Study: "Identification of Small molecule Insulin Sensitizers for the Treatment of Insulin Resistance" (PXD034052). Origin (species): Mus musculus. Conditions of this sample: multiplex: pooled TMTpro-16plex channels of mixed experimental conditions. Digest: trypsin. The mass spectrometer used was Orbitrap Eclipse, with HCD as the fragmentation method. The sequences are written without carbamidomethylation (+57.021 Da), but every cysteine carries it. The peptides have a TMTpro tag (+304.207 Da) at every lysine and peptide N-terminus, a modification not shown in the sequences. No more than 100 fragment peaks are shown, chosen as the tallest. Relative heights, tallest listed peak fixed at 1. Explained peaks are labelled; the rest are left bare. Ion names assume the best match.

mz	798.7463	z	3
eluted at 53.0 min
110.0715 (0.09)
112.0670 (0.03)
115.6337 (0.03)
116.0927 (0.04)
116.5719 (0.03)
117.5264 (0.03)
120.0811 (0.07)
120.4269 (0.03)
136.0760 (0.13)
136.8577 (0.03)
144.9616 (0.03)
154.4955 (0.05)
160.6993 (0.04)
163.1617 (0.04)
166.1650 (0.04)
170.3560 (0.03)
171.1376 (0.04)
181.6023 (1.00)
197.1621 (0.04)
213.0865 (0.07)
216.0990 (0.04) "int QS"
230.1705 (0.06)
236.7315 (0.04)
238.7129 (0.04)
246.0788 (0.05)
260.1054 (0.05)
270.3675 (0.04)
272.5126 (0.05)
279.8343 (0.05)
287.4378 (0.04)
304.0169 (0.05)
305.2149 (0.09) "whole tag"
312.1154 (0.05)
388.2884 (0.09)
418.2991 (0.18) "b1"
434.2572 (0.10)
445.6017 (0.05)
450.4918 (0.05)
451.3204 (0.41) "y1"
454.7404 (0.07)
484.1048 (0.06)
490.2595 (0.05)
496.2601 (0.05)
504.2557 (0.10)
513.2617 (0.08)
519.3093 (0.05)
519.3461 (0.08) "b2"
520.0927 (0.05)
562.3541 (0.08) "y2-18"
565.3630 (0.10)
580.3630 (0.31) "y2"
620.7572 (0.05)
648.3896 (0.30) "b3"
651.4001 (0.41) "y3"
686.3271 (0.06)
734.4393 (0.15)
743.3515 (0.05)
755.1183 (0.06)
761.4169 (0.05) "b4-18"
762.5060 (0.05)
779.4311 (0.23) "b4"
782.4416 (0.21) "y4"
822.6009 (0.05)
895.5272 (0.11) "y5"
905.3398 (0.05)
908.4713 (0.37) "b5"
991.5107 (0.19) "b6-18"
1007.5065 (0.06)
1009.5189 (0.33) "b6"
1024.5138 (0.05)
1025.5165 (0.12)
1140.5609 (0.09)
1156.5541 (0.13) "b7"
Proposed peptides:
  LTEMETM[+15.9949]QSQLMAEK | confident
Mods: oxidation on M7; Monoisotopic mass: 2393.2138 Da; Error: +1.4 ppm; Explained intensity: 46%; Bonds covered: 12 of 14; Species: Mus musculus; Observed mass: 2393.217 Da; Order not fixed by the main ion series: Q8-Q10